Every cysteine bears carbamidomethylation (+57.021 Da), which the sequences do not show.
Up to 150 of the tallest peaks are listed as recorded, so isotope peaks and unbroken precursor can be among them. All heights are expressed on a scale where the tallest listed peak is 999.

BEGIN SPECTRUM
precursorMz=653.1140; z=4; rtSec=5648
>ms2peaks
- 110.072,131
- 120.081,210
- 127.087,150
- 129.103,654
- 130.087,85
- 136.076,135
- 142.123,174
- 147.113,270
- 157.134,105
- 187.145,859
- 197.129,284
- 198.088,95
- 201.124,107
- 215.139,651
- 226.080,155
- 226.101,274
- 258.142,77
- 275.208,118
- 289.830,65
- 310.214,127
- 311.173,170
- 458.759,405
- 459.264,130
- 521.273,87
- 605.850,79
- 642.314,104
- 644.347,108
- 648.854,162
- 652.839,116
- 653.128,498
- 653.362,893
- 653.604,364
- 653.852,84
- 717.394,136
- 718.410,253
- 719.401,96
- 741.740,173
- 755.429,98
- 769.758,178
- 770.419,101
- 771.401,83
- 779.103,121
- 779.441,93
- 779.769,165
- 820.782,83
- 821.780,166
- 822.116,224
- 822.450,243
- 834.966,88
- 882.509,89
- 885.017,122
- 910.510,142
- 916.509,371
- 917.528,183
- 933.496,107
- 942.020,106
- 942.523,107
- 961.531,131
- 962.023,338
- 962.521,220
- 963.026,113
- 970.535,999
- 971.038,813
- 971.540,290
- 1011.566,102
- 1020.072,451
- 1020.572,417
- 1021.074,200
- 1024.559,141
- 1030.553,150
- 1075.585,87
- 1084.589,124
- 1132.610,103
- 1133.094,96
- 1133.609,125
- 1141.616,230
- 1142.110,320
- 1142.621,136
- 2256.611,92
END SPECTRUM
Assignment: ITLS(+27.99)QVGDVIRALGQNPTNSEIKK (good, 85%)
Modifications: formylation on S4 | Chemical formula: C112H193N33O38 | Monoisotopic mass: 2608.4184 Da | Mass error: +3.2 ppm | From protein: Calglandulin (MYL1, A0A6J0SRC1)
Ion assignments: y1 = 147.11; y2 = 275.21; y6 = 718.41; y8 = 916.51; y8++ = 458.76; y9 = 1030.55; y15++ = 834.97; y17++ = 942.02; y18++ = 970.54; y19++ = 1020.07; y21++ = 1141.62; b2 = 215.14; b11++ = 605.85; b23+++ = 821.78; y1-H2O = 129.10; y1-NH3 = 130.09; y17-NH3++ = 933.50; y18-H2O++ = 961.53; y18-NH3++ = 962.02; y19-NH3++ = 1011.57; y20-NH3++ = 1075.59; y21-H2O++ = 1132.61; y21-NH3++ = 1133.09; b2-H2O = 197.13; b3-H2O = 310.21; a2 = 187.15; precursor-NH3++++ = 648.85; int. PTNSEI = 642.31; y8++ M+1 = 459.26; b23+++ M+1 = 822.12; b23+++ M+2 = 822.45; y17++ M+1 = 942.52; y18-NH3++ M+1 = 962.52; y18-NH3++ M+2 = 963.03; y18++ M+1 = 971.04; y18++ M+2 = 971.54; y19++ M+1 = 1020.57; y19++ M+2 = 1021.07; y21++ M+1 = 1142.11; y21++ M+2 = 1142.62

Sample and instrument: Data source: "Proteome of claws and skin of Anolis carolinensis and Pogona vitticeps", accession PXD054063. The study's record names Anolis carolinensis and Pogona vitticeps. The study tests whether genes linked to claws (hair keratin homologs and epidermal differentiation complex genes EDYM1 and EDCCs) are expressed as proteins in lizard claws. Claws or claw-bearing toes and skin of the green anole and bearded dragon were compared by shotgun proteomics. Sample details: material: back skin. Proteins were digested with trypsin. Instrument used: Orbitrap Exploris 480. Fragmentation used: HCD.